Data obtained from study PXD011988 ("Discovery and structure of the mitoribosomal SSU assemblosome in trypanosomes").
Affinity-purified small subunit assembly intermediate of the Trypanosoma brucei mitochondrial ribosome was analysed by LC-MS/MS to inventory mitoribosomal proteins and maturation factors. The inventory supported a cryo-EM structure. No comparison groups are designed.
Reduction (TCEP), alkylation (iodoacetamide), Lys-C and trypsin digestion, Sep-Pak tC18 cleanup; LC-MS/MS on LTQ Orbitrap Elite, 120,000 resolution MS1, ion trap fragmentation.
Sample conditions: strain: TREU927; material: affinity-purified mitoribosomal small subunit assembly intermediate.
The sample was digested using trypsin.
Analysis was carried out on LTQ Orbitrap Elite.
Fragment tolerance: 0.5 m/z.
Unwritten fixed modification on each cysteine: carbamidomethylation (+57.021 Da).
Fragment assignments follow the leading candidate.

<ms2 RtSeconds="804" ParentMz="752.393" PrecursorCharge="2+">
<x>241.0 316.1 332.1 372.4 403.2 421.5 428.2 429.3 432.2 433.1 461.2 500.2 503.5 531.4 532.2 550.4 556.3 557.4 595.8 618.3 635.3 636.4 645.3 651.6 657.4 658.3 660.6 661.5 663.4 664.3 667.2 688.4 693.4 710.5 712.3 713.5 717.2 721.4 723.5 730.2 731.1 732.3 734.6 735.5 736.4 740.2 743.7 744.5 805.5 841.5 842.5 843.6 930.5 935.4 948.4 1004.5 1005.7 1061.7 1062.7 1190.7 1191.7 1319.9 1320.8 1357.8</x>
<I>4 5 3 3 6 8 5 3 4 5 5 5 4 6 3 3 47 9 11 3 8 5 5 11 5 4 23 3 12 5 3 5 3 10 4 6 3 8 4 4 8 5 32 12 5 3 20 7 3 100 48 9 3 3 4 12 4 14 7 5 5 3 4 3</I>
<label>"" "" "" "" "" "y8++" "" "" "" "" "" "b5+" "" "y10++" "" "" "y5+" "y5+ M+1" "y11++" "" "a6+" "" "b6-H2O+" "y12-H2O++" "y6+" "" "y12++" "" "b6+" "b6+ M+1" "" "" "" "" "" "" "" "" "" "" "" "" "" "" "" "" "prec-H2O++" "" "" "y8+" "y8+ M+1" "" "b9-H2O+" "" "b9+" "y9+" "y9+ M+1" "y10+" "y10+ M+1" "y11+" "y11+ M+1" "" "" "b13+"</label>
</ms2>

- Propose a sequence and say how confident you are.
  AIEEGYPSTPGVRK, probability 99%